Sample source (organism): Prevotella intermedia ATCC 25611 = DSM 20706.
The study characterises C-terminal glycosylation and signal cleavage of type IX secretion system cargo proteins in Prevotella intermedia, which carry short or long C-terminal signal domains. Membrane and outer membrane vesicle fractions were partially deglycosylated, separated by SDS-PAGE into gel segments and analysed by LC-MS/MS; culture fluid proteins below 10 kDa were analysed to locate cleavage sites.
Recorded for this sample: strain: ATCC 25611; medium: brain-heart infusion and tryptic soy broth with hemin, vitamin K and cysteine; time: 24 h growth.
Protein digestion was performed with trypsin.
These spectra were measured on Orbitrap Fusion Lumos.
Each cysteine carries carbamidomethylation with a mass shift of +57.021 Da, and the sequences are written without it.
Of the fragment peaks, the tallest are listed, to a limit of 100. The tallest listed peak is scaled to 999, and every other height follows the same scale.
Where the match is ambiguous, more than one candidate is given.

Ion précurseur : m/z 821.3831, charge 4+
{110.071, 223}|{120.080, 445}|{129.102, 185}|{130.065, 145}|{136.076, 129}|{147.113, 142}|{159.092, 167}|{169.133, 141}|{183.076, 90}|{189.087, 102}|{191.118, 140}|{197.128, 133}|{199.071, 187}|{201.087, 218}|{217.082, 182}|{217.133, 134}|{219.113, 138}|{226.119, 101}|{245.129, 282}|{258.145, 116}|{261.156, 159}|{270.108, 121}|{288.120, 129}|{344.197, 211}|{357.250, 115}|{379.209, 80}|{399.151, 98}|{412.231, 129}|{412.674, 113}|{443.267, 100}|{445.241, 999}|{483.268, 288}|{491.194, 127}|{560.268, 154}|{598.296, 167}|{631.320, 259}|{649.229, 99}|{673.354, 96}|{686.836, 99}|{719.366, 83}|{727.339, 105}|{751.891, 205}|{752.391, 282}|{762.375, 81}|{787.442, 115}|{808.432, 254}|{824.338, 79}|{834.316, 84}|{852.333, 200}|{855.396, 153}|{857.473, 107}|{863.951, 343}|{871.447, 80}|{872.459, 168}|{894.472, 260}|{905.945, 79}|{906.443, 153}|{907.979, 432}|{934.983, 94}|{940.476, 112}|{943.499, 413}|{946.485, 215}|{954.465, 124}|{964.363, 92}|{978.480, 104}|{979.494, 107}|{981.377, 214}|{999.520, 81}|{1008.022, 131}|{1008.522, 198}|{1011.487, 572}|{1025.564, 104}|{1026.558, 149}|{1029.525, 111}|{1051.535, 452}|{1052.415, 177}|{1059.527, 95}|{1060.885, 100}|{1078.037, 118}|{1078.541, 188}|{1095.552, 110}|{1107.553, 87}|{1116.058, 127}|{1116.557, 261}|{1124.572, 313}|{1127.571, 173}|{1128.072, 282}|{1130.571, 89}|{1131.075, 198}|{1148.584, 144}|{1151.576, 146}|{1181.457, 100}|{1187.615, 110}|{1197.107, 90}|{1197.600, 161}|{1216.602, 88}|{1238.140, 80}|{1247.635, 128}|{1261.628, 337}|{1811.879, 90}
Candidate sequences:
1) FAEM[+15.9949]NGWEAESEAAQLLQHLGVQEDAHQK: very strong
Modified residues: oxidation on M4
Precursor error: -0.4 ppm
Bonds covered: 21 of 28
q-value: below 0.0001
Neutral mass: 3281.503 Da
Order not shown by the fragments: F1-A2, E3-W7, L17-Q18, H27-Q28
Peak annotations:
* 1011.487 = y9
* 1051.535 = y19++
* 120.080 = imm. F
* 907.979 = y16++
* 943.499 = y17++
* 863.951 = y15-NH3++
* 1261.628 = y11
* 1124.572 = y10
* 483.268 = y4
* 752.391 = y13++ isotope
* 1116.557 = y20++ isotope
* 631.320 = y11++
* 808.432 = y14++
* 110.071 = imm. H
* 201.087 = AE internal
* 981.377 = b8
* 751.891 = y13++
* 852.333 = b7
* 1008.522 = y18++ isotope
* 199.071 = ES-H2O internal
* 129.102 = y1-H2O
* 217.082 = ES internal
* 1052.415 = b9
* 872.459 = y15++
* 159.092 = imm. W
* 598.296 = y5
* 855.396 = y7
* 1151.576 = y21++
* 147.113 = y1
* 191.118 = a2
* 219.113 = b2
* 1008.022 = y18++
* 288.120 = AES internal
* 412.231 = y3
* 1116.058 = y20++
* 954.465 = y8
* 270.108 = AES-H2O internal
* 258.145 = y2-NH3
* 727.339 = y6
* 189.087 = ES-CO internal
* 1181.457 = b10
* 686.836 = y12-NH3++
* 649.229 = b6-NH3
* 934.983 = y17-NH3++
* 183.076 = AE-H2O internal
* 1107.553 = y10-NH3
* 379.209 = LQH internal
* 824.338 = a7
Likely interfering peptide: VPFVPQHTLAANTDYRIDVDPAALLDPSNK, charge 4, m/z 820.18; its peaks: b2 197.128, y2 261.156, b3 344.197, b4 443.267, y4 445.241, y5 560.268, y6 673.354, y8 857.473, y10 1025.564